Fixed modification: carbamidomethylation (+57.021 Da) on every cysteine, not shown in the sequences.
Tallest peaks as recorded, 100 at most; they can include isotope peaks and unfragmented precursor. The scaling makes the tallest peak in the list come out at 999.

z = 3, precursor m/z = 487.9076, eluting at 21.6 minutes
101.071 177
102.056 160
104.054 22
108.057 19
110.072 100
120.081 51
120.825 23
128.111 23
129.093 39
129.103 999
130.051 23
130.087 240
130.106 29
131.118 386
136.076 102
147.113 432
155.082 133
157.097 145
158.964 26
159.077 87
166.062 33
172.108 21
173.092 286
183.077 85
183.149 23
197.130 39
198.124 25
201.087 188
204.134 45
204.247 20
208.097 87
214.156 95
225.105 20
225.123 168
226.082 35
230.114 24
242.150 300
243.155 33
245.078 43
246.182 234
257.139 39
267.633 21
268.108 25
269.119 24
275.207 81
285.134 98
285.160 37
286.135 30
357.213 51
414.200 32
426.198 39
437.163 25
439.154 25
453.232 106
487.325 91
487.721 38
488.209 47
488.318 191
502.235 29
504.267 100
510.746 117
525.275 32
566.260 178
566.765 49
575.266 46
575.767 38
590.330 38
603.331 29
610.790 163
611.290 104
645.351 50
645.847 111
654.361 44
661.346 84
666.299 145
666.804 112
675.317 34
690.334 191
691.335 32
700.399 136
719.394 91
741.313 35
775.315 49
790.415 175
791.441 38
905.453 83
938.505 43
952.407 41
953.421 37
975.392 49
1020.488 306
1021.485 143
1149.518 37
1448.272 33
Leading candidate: LQAEN(+0.98)DASKEEVK
Reliability: 0.99
Chemical formula: C60H100N16O26; Precursor mass error: +1.0 ppm; Intensity explained: 53%; Protein: Kinesin-1 heavy chain (KIF5B, P33176); Organism: Homo sapiens; Residues whose order the peaks leave open: L1-Q2, D6-A7, S8-K9
Peak assignments: [(129.103, "y1-H2O"), (147.113, "y1"), (1020.488, "y9"), (242.150, "b2"), (130.087, "y1-NH3"), (246.182, "y2"), (566.260, "y10-H2O^2"), (101.071, "immonium Q"), (225.123, "b2-NH3"), (610.790, "y11^2"), (102.056, "immonium E"), (666.299, "y12-NH3^2"), (1021.485, "y9 isotope"), (510.746, "y9^2"), (666.804, "y12-NH3^2 isotope"), (453.232, "y8^2"), (611.290, "y11^2 isotope"), (504.267, "y4"), (214.156, "a2"), (719.394, "y6"), (905.453, "y8"), (357.213, "y3-H2O"), (566.765, "y10-H2O^2 isotope"), (575.266, "y10^2"), (575.767, "y10^2 isotope"), (1149.518, "y10"), (243.155, "b2 isotope"), (130.106, "y1-H2O isotope"), (502.235, "y9-NH3^2")]

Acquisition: organism=Homo sapiens. Sample conditions: strain: MCF7; material: cell line. The enzyme used for digestion was trypsin. Spectra were acquired by HCD fragmentation.